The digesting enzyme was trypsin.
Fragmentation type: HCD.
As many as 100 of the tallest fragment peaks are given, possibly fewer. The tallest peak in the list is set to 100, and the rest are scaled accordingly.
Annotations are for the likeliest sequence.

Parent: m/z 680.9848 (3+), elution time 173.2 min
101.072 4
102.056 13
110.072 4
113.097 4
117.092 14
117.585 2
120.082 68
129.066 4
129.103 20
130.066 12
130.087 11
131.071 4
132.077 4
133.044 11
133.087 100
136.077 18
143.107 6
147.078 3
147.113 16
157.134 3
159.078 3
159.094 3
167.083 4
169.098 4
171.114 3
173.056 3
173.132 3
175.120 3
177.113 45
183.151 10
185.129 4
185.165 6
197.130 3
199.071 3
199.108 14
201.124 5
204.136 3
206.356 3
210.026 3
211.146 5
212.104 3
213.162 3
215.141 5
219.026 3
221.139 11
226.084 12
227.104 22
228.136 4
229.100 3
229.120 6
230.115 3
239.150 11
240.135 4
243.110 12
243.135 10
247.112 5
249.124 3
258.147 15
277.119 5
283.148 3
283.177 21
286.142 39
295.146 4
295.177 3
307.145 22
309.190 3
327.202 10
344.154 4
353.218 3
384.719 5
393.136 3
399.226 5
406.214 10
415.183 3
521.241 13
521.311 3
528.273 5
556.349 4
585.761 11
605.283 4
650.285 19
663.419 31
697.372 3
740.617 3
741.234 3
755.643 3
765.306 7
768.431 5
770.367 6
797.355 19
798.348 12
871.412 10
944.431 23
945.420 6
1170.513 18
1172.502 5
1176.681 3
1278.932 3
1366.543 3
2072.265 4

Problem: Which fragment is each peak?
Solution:
147.113 y_1
307.145 y_2
406.214 y_3
521.241 y_4
650.285 y_5
797.355 y_6
944.431 y_7
1170.513 y_9
585.761 y_9++
173.056 b_2
286.142 b_3
399.226 b_4
528.273 b_5
770.367 b_7
871.412 b_8
129.103 y_1-H2O
130.087 y_1-NH3
258.147 a_3
101.072 imm(Q)
102.056 imm(E)
120.082 imm(F)
133.044 imm(C(cam))

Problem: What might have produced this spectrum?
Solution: DGLLENQTPEFFQ(deam)DVC(cam)K (99%)

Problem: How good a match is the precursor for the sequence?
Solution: The theoretical value, m/z 680.9788, yields a relative error of +8.8 ppm.

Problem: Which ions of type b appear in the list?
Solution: b2, b3, b4, b5, b7 and b8.

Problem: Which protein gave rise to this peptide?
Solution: Fatty acid synthase (FASN, P49327), residues 1977 to 1993.

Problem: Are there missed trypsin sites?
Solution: Missed sites: 0.